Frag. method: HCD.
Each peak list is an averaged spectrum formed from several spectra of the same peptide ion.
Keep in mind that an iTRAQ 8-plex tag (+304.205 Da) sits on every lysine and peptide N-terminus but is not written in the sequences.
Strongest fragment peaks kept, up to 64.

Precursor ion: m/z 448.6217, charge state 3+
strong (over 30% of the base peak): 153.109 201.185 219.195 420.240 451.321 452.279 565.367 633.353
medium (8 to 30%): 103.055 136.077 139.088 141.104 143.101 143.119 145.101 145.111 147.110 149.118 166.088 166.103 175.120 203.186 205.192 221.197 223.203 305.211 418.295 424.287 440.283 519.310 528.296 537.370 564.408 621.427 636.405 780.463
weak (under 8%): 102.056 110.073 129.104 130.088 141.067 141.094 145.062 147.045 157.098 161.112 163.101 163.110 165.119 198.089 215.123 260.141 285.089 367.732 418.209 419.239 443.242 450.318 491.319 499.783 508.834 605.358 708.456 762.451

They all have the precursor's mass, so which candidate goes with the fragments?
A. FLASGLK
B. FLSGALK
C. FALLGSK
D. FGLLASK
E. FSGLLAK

FLASGLK, labeled A.

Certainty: 99%
Fragment matches: 451.321 y(1) +K, 564.408 y(2) +L, 621.427 y(3) +G, 708.456 y(4) +S, 452.279 b(1) +F, 565.367 b(2) +L, 636.405 b(3) +A, 780.463 b(5) +SG, 762.451 b(5)-H2O, 424.287 a(1), 537.370 a(2), 305.211 tag ion